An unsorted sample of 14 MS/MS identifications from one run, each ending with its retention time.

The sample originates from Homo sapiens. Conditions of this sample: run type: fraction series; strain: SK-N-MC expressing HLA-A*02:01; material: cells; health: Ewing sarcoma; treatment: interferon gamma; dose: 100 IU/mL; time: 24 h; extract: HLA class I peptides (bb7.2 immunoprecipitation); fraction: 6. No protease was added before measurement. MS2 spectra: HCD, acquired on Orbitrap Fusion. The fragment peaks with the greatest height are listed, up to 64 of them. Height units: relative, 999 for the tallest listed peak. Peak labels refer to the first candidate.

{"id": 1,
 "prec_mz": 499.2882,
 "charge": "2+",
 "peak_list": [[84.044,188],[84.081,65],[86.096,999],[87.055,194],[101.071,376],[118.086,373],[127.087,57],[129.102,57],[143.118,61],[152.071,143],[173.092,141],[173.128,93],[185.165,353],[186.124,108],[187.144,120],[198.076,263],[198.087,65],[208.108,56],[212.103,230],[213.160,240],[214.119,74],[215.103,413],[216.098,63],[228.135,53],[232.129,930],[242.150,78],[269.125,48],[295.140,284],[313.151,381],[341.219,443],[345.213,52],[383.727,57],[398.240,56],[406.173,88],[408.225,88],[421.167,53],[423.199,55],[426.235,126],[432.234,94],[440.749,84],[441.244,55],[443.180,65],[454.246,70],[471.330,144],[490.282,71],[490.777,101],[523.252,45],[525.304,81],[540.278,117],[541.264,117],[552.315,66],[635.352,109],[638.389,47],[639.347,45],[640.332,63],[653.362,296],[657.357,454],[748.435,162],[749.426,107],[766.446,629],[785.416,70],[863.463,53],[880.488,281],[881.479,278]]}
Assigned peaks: y(1) (118.086) | y(2) (232.129) | y(3) (345.213) | y(6) (657.357) | y(7) (785.416) | b(2) (213.160) | b(3) (341.219) | b(5) (552.315) | b(6) (653.362) | b(7) (766.446) | b(8) (880.488) | y(2)-H2O (214.119) | y(2)-NH3 (215.103) | y(6)-H2O (639.347) | y(6)-NH3 (640.332) | y(8)-NH3 (881.479) | b(6)-H2O (635.352) | b(7)-H2O (748.435) | b(7)-NH3 (749.426) | b(8)-NH3 (863.463) | a(2) (185.165) | prec-H2O++ (490.282) | prec-NH3++ (490.777) | int(NT-H2O) (198.087) | int(PN) (212.103) | int(NT) (216.098) | int(IN) (228.135) | int(LQ) (242.150) | int(PNT-H2O) (295.140) | int(PNT) (313.151) | int(PNTI) (426.235) | int(PNTIN) (540.278) | Q-NH3 immonium (84.044) | L/I immonium (86.096) | N immonium (87.055) | Q immonium (101.071)
Best match: VLQPNTINV (99%)
tR = 63.4 min

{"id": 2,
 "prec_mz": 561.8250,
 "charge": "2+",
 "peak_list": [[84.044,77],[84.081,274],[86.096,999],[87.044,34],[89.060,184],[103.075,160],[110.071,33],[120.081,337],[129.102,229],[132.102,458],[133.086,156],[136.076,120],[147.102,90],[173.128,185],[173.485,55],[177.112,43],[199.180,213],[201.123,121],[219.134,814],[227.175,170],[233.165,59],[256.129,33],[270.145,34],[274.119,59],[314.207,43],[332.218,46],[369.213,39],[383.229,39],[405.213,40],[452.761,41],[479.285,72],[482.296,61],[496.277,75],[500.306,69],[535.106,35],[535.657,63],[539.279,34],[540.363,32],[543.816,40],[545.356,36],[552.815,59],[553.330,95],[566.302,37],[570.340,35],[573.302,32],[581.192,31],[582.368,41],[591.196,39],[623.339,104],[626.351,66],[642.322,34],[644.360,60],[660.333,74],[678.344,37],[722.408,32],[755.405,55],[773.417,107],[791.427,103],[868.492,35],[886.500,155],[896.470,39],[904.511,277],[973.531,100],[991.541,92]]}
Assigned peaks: y(1) (132.102) | y(2) (219.134) | y(3) (332.218) | y(4) (479.285) | y(6) (623.339) | y(7) (722.408) | y(9) (896.470) | b(2) (227.175) | b(3) (314.207) | b(5) (500.306) | b(7) (644.360) | b(8) (791.427) | b(9) (904.511) | b(10) (991.541) | y(2)-H2O (201.123) | b(4)-H2O (383.229) | b(5)-H2O (482.296) | b(7)-H2O (626.351) | b(8)-H2O (773.417) | b(9)-H2O (886.500) | b(10)-H2O (973.531) | a(2) (199.180) | prec-H2O++ (552.815) | int(GSFI) (405.213) | L/I immonium (86.096) | F immonium (120.081)
Best match: ILSSVGSFISL (99%)
tR = 104.9 min

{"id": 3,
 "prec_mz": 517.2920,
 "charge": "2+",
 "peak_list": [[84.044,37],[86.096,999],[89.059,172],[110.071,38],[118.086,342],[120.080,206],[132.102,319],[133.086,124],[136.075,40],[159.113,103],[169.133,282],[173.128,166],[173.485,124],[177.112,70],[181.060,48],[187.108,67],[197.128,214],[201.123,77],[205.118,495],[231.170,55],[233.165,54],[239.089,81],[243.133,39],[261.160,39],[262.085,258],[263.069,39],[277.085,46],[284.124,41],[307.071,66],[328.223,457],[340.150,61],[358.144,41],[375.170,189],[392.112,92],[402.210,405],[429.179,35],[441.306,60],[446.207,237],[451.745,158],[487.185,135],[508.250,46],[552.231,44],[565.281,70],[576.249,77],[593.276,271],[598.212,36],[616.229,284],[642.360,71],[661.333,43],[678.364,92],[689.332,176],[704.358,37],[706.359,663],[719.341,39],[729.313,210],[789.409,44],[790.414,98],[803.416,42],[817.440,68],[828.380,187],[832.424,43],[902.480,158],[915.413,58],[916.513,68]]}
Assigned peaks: y(1) (132.102) | y(2) (231.170) | y(3) (328.223) | y(4) (441.306) | b(2) (262.085) | b(3) (375.170) | b(4) (446.207) | b(5) (593.276) | b(6) (706.359) | b(7) (803.416) | b(8) (902.480) | b(3)-NH3 (358.144) | b(4)-NH3 (429.179) | b(5)-NH3 (576.249) | b(6)-CH4SO (642.360) | b(6)-NH3 (689.332) | a(5) (565.281) | a(6) (678.364) | int(PV-CO) (169.133) | int(PV) (197.128) | int(FI-CO) (233.165) | int(FI) (261.160) | L/I immonium (86.096) | F immonium (120.080)
Best match: NM[+15.9949]LAFIPVL (99%)
tR = 109.9 min

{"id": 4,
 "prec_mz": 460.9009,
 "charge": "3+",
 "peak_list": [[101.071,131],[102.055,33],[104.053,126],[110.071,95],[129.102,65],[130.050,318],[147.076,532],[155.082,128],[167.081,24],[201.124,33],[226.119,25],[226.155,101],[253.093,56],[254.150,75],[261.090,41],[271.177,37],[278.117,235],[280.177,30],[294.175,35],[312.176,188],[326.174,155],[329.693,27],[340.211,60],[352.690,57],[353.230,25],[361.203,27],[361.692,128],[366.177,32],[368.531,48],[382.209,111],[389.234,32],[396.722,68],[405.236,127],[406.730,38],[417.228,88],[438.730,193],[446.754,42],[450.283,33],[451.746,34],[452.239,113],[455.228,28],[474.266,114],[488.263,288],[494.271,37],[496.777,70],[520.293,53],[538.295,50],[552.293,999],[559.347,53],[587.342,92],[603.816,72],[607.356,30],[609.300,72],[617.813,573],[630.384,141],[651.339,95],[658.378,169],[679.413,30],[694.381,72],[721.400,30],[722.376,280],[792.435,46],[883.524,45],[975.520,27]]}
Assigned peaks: y(1) (147.076) | y(2) (278.117) | b(3) (417.228) | b(5) (651.339) | b(5)++ (326.174) | b(6) (722.376) | b(6)++ (361.692) | b(8)++ (438.730) | b(9) (975.520) | b(9)++ (488.263) | b(10)++ (552.293) | b(11)++ (617.813) | y(1)-NH3 (130.050) | y(2)-NH3 (261.090) | b(3)-CH4SO (353.230) | b(4)-CH4SO (450.283) | b(5)-CH4SO (587.342) | b(6)-CH4SO (658.378) | b(6)-H2O++ (352.690) | b(11)-NH3++ (609.300) | a(3) (389.234) | a(6) (694.381) | prec-NH3+++ (455.228) | int(PG) (155.082) | int(APG) (226.119) | int(PGV) (254.150) | int(PGVQ) (382.209) | Q immonium (101.071) | M immonium (104.053) | H immonium (110.071)
Best match: RM[+15.9949]LPHAPGVQMQ (99%)
tR = 38.9 min

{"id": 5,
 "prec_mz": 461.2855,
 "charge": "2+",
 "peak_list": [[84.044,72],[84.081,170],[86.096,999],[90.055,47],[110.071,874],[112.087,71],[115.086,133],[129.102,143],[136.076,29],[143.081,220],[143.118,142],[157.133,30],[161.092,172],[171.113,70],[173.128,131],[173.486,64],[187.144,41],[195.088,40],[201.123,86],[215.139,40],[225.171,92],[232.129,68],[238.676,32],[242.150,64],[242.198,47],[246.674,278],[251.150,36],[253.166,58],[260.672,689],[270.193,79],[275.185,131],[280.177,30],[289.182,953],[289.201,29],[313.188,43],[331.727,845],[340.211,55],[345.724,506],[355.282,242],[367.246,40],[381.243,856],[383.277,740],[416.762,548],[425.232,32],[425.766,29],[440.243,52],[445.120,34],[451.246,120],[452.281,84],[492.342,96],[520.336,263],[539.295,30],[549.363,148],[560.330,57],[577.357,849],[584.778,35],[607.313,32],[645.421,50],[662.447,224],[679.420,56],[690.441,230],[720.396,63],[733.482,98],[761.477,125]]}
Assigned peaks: y(1) (90.055) | y(2) (161.092) | y(3) (232.129) | y(6) (539.295) | b(2) (270.193) | b(3) (383.277) | b(4) (520.336) | b(4)++ (260.672) | b(5) (577.357) | b(5)++ (289.182) | b(6) (690.441) | b(6)++ (345.724) | b(7) (761.477) | b(7)++ (381.243) | b(8)++ (416.762) | y(2)-H2O (143.081) | b(2)-NH3 (253.166) | b(5)-NH3 (560.330) | b(5)-H2O++ (280.177) | a(2) (242.198) | a(3) (355.282) | a(4) (492.342) | a(5) (549.363) | a(6) (662.447) | a(7) (733.482) | prec-H2O++ (452.281) | int(GI-CO) (143.118) | int(GI) (171.113) | int(HG) (195.088) | int(GIA) (242.150) | int(LH) (251.150) | int(GIAA) (313.188) | L/I immonium (86.096) | H immonium (110.071) | R-NH3 immonium (112.087)
Best match: RLLHGIAAA (99%)
tR = 41.4 min

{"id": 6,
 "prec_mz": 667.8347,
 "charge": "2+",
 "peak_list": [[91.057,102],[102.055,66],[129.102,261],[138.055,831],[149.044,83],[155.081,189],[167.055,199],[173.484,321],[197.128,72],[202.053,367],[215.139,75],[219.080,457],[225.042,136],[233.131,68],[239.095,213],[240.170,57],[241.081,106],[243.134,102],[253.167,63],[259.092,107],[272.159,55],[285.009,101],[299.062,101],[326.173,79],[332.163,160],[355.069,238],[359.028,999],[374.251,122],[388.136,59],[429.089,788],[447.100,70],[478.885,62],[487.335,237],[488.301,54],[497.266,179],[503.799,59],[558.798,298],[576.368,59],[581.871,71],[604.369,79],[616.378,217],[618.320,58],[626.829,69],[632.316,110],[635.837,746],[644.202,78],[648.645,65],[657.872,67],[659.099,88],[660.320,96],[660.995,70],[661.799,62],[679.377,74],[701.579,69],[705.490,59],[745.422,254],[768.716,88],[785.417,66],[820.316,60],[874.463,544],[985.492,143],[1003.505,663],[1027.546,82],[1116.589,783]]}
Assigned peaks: y(3) (374.251) | y(4) (487.335) | y(5) (616.378) | y(6) (745.422) | y(7) (874.463) | y(8) (1003.505) | y(9) (1116.589) | y(9)++ (558.798) | y(10)++ (632.316) | b(2) (219.080) | b(3) (332.163) | y(8)-H2O (985.492) | b(2)-CH4SO (155.081) | prec-CH4SO++ (635.837) | int(EEE) (388.136) | E immonium (102.055)
Best match: AM[+15.9949]LEEEELRKA (99%)
tR = 32.9 min

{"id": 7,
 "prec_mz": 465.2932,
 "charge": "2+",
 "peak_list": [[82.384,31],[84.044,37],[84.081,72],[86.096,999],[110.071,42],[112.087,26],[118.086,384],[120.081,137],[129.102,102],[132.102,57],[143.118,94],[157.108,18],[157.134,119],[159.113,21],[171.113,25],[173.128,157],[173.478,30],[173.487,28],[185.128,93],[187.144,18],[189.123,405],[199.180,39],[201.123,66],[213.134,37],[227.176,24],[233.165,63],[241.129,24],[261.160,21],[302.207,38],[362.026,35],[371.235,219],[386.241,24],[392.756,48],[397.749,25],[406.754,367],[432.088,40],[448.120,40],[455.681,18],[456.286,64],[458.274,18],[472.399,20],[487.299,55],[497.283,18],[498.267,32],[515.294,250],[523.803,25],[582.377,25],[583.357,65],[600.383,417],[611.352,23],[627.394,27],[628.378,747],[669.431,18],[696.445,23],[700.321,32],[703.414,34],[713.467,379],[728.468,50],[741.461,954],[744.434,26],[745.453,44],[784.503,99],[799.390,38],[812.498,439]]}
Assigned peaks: y(1) (118.086) | y(2) (189.123) | y(3) (302.207) | b(4) (458.274) | b(5) (515.294) | b(6) (628.378) | b(7) (741.461) | b(8) (812.498) | b(8)++ (406.754) | y(2)-H2O (171.113) | b(2)-NH3 (241.129) | b(5)-H2O (497.283) | b(5)-NH3 (498.267) | b(6)-NH3 (611.352) | b(8)-H2O++ (397.749) | a(5) (487.299) | a(6) (600.383) | a(7) (713.467) | a(8) (784.503) | prec-H2O++ (456.286) | int(LA-CO) (157.134) | int(LS-CO) (173.128) | int(LA) (185.128) | int(LL-CO) (199.180) | int(LS) (201.123) | int(LL) (227.176) | L/I immonium (86.096) | R-NH3 immonium (112.087)
Best match: RTLSGLLAV (99%)
tR = 69.6 min

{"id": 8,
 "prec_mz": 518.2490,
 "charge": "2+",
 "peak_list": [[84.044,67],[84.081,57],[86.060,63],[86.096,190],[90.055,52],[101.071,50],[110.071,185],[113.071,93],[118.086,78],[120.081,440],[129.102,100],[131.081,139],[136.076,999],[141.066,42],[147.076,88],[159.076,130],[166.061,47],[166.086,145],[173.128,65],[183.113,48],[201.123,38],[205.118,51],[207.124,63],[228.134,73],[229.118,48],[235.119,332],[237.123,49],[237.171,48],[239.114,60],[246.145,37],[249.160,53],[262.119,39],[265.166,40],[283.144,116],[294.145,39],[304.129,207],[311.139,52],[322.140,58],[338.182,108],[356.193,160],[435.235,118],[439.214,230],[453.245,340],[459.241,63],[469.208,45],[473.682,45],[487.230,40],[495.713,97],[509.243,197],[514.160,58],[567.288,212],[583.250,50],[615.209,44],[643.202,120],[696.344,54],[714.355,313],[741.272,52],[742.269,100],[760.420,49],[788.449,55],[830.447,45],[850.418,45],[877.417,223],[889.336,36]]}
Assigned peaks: y(1) (118.086) | y(3) (356.193) | y(4) (453.245) | y(5) (567.288) | y(6) (714.355) | y(7) (877.417) | y(7)++ (439.214) | b(2) (159.076) | b(3) (322.140) | b(4) (469.208) | b(5) (583.250) | y(2)-H2O (201.123) | y(3)-H2O (338.182) | y(4)-H2O (435.235) | y(6)-H2O (696.344) | b(2)-H2O (141.066) | b(3)-H2O (304.129) | a(2) (131.081) | a(3) (294.145) | prec-H2O++ (509.243) | int(PH-CO) (207.124) | int(PH) (235.119) | int(HT) (239.114) | int(FN) (262.119) | int(YF-CO) (283.144) | int(YF) (311.139) | H immonium (110.071) | F immonium (120.081) | Y immonium (136.076)
Best match: GTYFNPHTV (99%)
tR = 46.8 min

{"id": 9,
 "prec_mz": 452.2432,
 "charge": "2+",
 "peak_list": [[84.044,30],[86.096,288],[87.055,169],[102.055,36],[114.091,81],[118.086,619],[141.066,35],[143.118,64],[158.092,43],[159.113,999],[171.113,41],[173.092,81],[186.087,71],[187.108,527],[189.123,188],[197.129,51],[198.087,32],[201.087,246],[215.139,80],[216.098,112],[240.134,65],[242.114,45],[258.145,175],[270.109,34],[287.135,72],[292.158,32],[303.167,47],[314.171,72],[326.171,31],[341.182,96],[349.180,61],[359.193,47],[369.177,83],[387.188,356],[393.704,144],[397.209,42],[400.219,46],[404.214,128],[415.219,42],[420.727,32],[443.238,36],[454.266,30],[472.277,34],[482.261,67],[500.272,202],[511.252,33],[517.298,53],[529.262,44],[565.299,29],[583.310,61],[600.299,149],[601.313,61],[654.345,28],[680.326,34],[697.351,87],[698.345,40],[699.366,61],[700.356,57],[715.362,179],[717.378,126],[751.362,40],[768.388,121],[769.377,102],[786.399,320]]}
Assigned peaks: y(1) (118.086) | y(2) (189.123) | y(3) (303.167) | y(7) (717.378) | b(2) (187.108) | b(3) (258.145) | b(4) (359.193) | b(7) (715.362) | b(8) (786.399) | y(2)-H2O (171.113) | y(7)-H2O (699.366) | y(7)-NH3 (700.356) | b(3)-H2O (240.134) | b(4)-H2O (341.182) | b(6)-H2O (583.310) | b(7)-H2O (697.351) | b(8)-H2O (768.388) | b(8)-NH3 (769.377) | a(2) (159.113) | prec-H2O++ (443.238) | int(NA-CO) (158.092) | int(AT) (173.092) | int(NA) (186.087) | int(ATEL) (415.219) | E-H2O immonium (84.044) | L/I immonium (86.096) | N immonium (87.055) | E immonium (102.055)
Best match: SVATELNAV (95%)
tR = 59.0 min

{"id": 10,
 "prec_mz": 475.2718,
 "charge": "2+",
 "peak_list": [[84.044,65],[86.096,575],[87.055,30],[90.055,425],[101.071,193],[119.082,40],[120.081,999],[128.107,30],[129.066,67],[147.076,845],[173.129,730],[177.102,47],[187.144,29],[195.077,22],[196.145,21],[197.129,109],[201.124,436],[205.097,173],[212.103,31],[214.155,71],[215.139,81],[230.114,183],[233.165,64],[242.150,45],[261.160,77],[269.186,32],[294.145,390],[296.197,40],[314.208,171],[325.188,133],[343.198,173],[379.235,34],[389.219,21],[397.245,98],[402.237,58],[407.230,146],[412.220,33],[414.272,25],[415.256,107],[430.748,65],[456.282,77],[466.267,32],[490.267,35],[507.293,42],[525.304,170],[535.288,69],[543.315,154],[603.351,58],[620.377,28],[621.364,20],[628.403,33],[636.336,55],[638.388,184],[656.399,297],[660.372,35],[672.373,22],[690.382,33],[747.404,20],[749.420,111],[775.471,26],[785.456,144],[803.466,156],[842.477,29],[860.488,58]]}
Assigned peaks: y(1) (90.055) | y(2) (147.076) | y(3) (294.145) | y(4) (407.230) | y(5) (535.288) | y(6) (636.336) | y(7) (749.420) | b(2) (201.124) | b(3) (314.208) | b(4) (415.256) | b(5) (543.315) | b(6) (656.399) | b(7) (803.466) | b(8) (860.488) | y(2)-H2O (129.066) | y(4)-H2O (389.219) | b(3)-H2O (296.197) | b(4)-H2O (397.245) | b(5)-H2O (525.304) | b(6)-H2O (638.388) | b(7)-H2O (785.456) | b(8)-H2O (842.477) | a(2) (173.129) | a(6) (628.403) | a(7) (775.471) | prec-H2O++ (466.267) | int(FG-CO) (177.102) | int(LT-CO) (187.144) | int(LT-H2O) (197.129) | int(FG) (205.097) | int(TQ-H2O) (212.103) | int(QI-CO) (214.155) | int(LT) (215.139) | int(TQ) (230.114) | int(IF-CO) (233.165) | int(QI) (242.150) | int(IF) (261.160) | int(LTQ-H2O) (325.188) | int(LTQ) (343.198) | int(ILTQ) (456.282) | int(TQIF) (490.267) | Q-NH3 immonium (84.044) | L/I immonium (86.096) | Q immonium (101.071) | F immonium (120.081)
Best match: SILTQIFGA (99%)
tR = 110.5 min

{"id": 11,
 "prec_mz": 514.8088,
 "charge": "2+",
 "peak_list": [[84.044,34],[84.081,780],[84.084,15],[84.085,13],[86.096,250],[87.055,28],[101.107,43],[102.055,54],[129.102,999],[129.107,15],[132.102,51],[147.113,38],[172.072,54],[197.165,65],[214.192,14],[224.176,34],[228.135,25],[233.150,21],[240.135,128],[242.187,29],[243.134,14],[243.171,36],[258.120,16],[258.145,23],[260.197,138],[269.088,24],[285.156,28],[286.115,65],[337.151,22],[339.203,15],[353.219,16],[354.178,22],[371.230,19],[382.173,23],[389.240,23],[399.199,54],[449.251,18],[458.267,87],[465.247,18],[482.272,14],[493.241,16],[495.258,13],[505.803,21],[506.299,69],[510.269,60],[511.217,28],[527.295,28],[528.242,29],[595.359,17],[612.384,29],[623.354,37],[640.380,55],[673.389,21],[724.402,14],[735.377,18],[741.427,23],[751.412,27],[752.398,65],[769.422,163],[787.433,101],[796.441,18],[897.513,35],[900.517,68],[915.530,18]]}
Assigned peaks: y(1) (132.102) | y(2) (260.197) | y(3) (389.240) | y(6) (673.389) | y(7) (787.433) | y(8) (900.517) | b(2) (242.187) | b(5) (527.295) | b(6) (640.380) | b(7) (769.422) | b(8) (897.513) | y(2)-NH3 (243.171) | y(3)-H2O (371.230) | b(2)-H2O (224.176) | b(3)-NH3 (339.203) | b(5)-NH3 (510.269) | b(6)-NH3 (623.354) | b(7)-H2O (751.412) | b(7)-NH3 (752.398) | a(1) (101.107) | a(2) (214.192) | a(6) (612.384) | a(7) (741.427) | prec-H2O++ (505.803) | prec-NH3++ (506.299) | int(LNG) (285.156) | int(NGN) (286.115) | int(LNGN) (399.199) | E-H2O immonium (84.044) | K-NH3 immonium (84.081) | L/I immonium (86.096) | N immonium (87.055) | E immonium (102.055)
Best match: KLNGNLEKI (99%)
tR = 34.4 min

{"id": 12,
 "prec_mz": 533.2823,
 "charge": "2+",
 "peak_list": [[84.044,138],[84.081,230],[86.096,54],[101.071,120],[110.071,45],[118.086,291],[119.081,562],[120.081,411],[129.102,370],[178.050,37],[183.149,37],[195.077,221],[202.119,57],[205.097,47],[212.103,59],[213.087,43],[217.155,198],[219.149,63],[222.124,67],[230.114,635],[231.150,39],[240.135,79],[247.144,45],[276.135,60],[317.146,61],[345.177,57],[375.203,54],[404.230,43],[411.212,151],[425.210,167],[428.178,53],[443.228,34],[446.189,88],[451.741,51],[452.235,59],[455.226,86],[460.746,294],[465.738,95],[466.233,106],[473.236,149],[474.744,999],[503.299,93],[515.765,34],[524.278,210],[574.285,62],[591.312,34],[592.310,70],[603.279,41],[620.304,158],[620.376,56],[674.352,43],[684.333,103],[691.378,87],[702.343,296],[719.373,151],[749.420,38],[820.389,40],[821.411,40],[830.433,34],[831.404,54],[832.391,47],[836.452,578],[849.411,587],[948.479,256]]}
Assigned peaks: y(1) (118.086) | y(2) (217.155) | y(5) (620.376) | y(6) (749.420) | y(7) (836.452) | b(2) (230.114) | b(3) (317.146) | b(4) (446.189) | b(5) (574.285) | b(6) (702.343) | b(7) (849.411) | b(7)++ (425.210) | b(8) (948.479) | b(8)++ (474.744) | b(2)-H2O (212.103) | b(2)-NH3 (213.087) | b(4)-H2O (428.178) | b(6)-H2O (684.333) | b(7)-H2O (831.404) | b(7)-NH3 (832.391) | b(8)-H2O++ (465.738) | b(8)-NH3++ (466.233) | a(2) (202.119) | a(6) (674.352) | a(7) (821.411) | prec-H2O++ (524.278) | int(FV-CO) (219.149) | int(FV) (247.144) | int(QF) (276.135) | int(SEK) (345.177) | int(QFV) (375.203) | int(KQF) (404.230) | int(QSEK) (473.236) | int(KQFV) (503.299) | E-H2O immonium (84.044) | K-NH3 immonium (84.081) | Q immonium (101.071) | F immonium (120.081)
Best match: TQSEKQFVV (99%)
tR = 40.1 min

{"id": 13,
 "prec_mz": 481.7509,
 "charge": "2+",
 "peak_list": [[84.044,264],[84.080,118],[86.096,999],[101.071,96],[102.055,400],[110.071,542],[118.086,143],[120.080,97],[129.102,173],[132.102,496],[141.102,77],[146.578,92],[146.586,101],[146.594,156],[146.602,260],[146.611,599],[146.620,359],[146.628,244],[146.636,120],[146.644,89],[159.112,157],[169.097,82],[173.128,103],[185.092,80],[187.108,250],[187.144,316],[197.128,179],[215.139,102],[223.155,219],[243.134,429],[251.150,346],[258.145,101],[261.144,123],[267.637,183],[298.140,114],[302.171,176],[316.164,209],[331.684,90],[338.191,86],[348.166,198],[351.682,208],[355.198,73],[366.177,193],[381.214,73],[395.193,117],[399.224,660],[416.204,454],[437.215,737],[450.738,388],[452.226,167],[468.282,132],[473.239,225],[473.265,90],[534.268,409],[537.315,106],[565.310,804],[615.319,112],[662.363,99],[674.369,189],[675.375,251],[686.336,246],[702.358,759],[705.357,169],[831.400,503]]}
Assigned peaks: y(1) (132.102) | y(2) (261.144) | b(2) (251.150) | b(3) (366.177) | b(4) (437.215) | b(5) (534.268) | b(5)++ (267.637) | b(6)++ (316.164) | b(7) (702.358) | b(7)++ (351.682) | b(8) (831.400) | b(8)++ (416.204) | y(2)-H2O (243.134) | b(3)-H2O (348.166) | a(2) (223.155) | prec-NH3++ (473.239) | int(AP-CO) (141.102) | int(AP) (169.097) | int(PAE) (298.140) | int(PPAE) (395.193) | E-H2O immonium (84.044) | L/I immonium (86.096) | E immonium (102.055) | H immonium (110.071)
Best match: HLDAPPAEL (99%)
tR = 50.9 min

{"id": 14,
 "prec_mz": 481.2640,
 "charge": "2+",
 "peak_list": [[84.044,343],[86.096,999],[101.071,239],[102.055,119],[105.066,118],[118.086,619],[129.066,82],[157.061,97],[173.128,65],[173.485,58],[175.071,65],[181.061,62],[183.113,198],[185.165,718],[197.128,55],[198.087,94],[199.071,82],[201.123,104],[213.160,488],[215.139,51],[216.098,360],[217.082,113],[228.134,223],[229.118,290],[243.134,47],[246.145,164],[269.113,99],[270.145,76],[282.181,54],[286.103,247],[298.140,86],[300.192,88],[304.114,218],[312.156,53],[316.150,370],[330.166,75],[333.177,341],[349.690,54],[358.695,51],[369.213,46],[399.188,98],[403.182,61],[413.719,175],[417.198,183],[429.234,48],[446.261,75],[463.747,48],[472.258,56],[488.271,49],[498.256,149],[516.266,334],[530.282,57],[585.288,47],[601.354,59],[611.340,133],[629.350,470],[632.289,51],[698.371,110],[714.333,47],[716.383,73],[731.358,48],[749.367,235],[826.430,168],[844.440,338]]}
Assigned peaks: y(1) (118.086) | y(2) (246.145) | y(3) (333.177) | y(4) (446.261) | y(7) (749.367) | b(2) (213.160) | b(3) (300.192) | b(5) (516.266) | b(6) (629.350) | b(7) (716.383) | b(8) (844.440) | y(2)-H2O (228.134) | y(2)-NH3 (229.118) | y(3)-NH3 (316.150) | y(4)-NH3 (429.234) | y(7)-H2O (731.358) | b(3)-H2O (282.181) | b(4)-H2O (369.213) | b(5)-H2O (498.256) | b(6)-H2O (611.340) | b(7)-H2O (698.371) | b(8)-H2O (826.430) | a(2) (185.165) | a(5) (488.271) | a(6) (601.354) | prec-H2O++ (472.258) | int(SS-H2O) (157.061) | int(LS-CO) (173.128) | int(SS) (175.071) | int(LS-H2O) (183.113) | int(SQ-H2O) (198.087) | int(SE-H2O) (199.071) | int(LS) (201.123) | int(EI-CO) (215.139) | int(SQ) (216.098) | int(SE) (217.082) | int(EI) (243.134) | int(SSE-H2O) (286.103) | int(SSE) (304.114) | int(SEI-H2O) (312.156) | int(SEI) (330.166) | int(LSSE) (417.198) | E-H2O immonium (84.044) | L/I immonium (86.096) | Q immonium (101.071) | E immonium (102.055)
Best match: VLSSEISQV (99%)
tR = 59.2 min